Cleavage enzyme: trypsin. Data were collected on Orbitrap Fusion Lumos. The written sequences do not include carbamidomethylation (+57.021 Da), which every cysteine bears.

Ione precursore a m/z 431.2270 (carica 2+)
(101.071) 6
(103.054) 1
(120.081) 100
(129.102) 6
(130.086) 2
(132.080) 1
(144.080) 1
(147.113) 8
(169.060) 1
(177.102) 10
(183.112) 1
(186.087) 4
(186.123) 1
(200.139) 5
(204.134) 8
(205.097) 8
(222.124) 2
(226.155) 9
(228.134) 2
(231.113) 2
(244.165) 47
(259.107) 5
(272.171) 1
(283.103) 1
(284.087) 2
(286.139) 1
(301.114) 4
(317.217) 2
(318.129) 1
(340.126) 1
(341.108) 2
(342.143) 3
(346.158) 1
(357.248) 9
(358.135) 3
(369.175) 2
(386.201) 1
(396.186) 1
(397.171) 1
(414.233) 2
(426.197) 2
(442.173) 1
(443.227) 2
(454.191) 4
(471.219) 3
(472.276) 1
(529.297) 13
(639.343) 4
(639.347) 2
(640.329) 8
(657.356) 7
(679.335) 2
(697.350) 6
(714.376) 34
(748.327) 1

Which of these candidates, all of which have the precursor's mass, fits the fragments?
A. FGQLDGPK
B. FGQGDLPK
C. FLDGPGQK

B
How many b and y ions does each candidate match? 6 for A, 8 for B and 2 for C.

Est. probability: 99%
Annotated peaks:
m/z 101.071: Q immonium
m/z 120.081: F immonium
m/z 129.102: y1-H2O
m/z 130.086: y1-NH3
m/z 147.113: y1
m/z 177.102: a2
m/z 186.087: int GQ
m/z 205.097: b2
m/z 226.155: y2-H2O
m/z 244.165: y2
m/z 286.139: int GDL
m/z 301.114: int QGD
m/z 357.248: y3
m/z 358.135: int GQGD
m/z 472.276: y4
m/z 529.297: y5
m/z 639.347: y6-H2O
m/z 640.329: y6-NH3
m/z 657.356: y6
m/z 697.350: y7-NH3
m/z 714.376: y7